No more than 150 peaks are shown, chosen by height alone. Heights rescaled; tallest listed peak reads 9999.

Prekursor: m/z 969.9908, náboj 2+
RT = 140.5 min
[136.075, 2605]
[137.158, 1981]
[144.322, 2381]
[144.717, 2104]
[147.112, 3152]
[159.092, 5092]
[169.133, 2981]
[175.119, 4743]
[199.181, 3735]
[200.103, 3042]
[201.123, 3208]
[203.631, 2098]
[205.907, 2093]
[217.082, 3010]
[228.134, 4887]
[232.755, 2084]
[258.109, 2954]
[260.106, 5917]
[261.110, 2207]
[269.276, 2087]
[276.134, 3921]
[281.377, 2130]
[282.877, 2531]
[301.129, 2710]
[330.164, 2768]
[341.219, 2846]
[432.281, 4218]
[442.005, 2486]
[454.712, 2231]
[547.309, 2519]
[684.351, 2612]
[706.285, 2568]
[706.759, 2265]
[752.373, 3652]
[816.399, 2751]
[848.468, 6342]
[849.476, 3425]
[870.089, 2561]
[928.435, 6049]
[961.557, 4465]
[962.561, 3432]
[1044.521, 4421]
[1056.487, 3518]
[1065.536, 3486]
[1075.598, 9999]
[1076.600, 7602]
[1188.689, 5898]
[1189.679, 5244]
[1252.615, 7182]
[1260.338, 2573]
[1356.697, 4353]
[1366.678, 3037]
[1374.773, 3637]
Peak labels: y10 at 1075.598; y10+i at 1076.600; y8 at 848.468; y11 at 1188.689; imm. W at 159.092; y9 at 961.557; y4 at 432.281; y12 at 1374.773; y9+i at 962.561; y8+i at 849.476; y2-NH3 at 201.123; y1 at 147.112; int. LNI at 341.219; int. TLD at 330.164; y5 at 547.309
Match: FSSENWLNISTLDTLAK
Conf.: 0.99
Runners-up: n/a
Modifications: none
Molecular formula: C87H135N21O29
Precursor mass error: -3.3 ppm
Share of listed intensity explained: 36%
Bonds covered: 8 of 16
Protein: Putative protein-lysine deacylase ABHD14B (ABHD14B, A0A671W9Q2)
Residues: 44-60
Neutral mass: 1937.967 Da
Stretches of unproven order: F1-N5, S10-L12, T14-A16

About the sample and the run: In terms of species, the sample is from Sparus aurata. Digestion protease: trypsin. Instrument of acquisition: Q Exactive.